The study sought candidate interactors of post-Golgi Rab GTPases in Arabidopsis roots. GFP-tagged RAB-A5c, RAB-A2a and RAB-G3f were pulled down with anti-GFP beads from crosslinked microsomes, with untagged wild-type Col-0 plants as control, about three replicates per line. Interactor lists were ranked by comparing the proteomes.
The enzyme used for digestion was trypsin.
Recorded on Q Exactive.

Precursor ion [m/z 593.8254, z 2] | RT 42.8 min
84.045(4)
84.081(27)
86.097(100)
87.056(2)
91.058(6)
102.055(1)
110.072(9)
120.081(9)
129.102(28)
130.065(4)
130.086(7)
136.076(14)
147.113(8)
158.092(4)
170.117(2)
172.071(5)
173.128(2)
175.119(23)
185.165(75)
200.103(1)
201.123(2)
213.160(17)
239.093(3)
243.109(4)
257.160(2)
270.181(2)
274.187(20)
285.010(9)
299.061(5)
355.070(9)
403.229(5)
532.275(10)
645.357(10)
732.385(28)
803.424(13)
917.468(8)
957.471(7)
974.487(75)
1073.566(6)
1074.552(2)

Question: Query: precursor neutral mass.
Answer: 1185.636 Da; that is (m/z − 1.00728) times 2.

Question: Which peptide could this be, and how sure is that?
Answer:
1. LVGNASIEEVR: confident, 99%

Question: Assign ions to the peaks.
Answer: 84.05 = Imm-E-H2O | 86.10 = Imm-L/I | 87.06 = Imm-N | 102.06 = Imm-E | 158.09 = y1-NH3 | 172.07 = int(GN) | 173.13 = int(SI-CO) | 175.12 = y1 | 185.17 = a2 | 201.12 = int(SI) | 213.16 = b2 | 243.11 = int(GNA) | 257.16 = y2-NH3 | 270.18 = b3 | 274.19 = y2 | 403.23 = y3 | 532.28 = y4 | 645.36 = y5 | 732.39 = y6 | 803.42 = y7 | 917.47 = y8 | 957.47 = y9-NH3 | 974.49 = y9 | 1073.57 = y10

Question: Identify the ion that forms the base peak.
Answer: Identity of m/z 86.097: Imm-L/I - the immonium ion of leucine or isoleucine.